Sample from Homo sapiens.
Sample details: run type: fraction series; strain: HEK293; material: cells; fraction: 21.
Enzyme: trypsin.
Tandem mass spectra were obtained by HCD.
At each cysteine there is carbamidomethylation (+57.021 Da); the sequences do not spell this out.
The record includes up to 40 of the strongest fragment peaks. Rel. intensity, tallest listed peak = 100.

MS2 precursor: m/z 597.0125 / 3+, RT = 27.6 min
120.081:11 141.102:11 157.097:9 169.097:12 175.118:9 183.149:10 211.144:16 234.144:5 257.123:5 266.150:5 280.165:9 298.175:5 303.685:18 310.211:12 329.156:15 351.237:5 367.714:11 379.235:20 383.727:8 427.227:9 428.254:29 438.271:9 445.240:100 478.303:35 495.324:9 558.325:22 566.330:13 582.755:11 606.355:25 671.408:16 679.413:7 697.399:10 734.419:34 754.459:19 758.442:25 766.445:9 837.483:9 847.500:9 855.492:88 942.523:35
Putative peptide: PAPLVQQLSPSLLPNSK (confident, 99%)
Molecular formula: C81H137N21O24
Mass error: +0.6 ppm
Share of listed intensity explained: 81%
Protein match: ATPase MORC2 (MORC2, Q9Y6X9)
Organism: Homo sapiens
Residues the ladder does not order: P1-A2, P14-N15, S16-K17
Marked peaks:
y2 234.144
y4 445.240
y5 558.325
y6 671.408
y7 758.442
y8 855.492
y8++ 428.254
y9 942.523
b2 169.097
b3 266.150
b4 379.235
b5 478.303
b6 606.355
b7 734.419
b8 847.500
y4-H2O 427.227
y8-H2O 837.483
a2 141.102
a4 351.237
internal-PL-CO 183.149
internal-PL 211.144
internal-QQ 257.123
internal-LSP-H2O 280.165
internal-LSP 298.175
internal-PLV 310.211
internal-PLVQ 438.271
internal-PLVQQ 566.330
internal-PLVQQL 679.413